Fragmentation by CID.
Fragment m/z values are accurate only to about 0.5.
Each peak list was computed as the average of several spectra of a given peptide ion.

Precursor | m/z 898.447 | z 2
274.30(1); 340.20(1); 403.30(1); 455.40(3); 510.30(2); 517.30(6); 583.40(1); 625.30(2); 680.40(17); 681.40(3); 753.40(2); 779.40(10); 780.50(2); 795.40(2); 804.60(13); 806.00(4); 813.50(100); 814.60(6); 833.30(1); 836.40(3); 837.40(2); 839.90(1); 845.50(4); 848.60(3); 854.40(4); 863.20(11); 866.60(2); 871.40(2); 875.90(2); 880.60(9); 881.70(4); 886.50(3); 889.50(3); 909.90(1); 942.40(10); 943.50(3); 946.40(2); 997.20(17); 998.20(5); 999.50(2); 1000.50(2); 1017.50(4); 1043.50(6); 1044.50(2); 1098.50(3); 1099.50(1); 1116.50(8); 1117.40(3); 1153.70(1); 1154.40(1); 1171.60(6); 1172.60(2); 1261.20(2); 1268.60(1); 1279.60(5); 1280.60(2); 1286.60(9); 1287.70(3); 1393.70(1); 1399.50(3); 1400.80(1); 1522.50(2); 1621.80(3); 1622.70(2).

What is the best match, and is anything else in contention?
VAPEIDQTYVYNEVR (0.99)

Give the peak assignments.
| m/z | ion |
|---|---|
| 517.30 | y4 |
| 680.40 | y5 |
| 779.40 | y6 |
| 942.40 | y7 |
| 1043.50 | y8 |
| 1171.60 | y9 |
| 1286.60 | y10 |
| 813.50 | y13^2 |
| 510.30 | b5 |
| 625.30 | b6 |
| 753.40 | b7 |
| 854.40 | b8 |
| 1017.50 | b9 |
| 1116.50 | b10 |
| 1279.60 | b11 |
| 1393.70 | b12 |
| 1621.80 | b14 |
| 1268.60 | y10-H2O |
| 804.60 | y13-H2O^2 |
| 836.40 | b8-H2O |
| 999.50 | b9-H2O |
| 1098.50 | b10-H2O |
| 889.50 | prec-H2O^2 |
| 681.40 | y5 13C |
| 780.50 | y6 13C |
| 943.50 | y7 13C |
| 1044.50 | y8 13C |
| 1117.40 | b10 13C |
| 1172.60 | y9 13C |
| 1280.60 | b11 13C |
| 1287.70 | y10 13C |
| 1622.70 | b14 13C |

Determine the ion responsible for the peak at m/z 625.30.
m/z 625.30 corresponds to b6, i.e. the first 6 residues (VAPEID), charge 1+.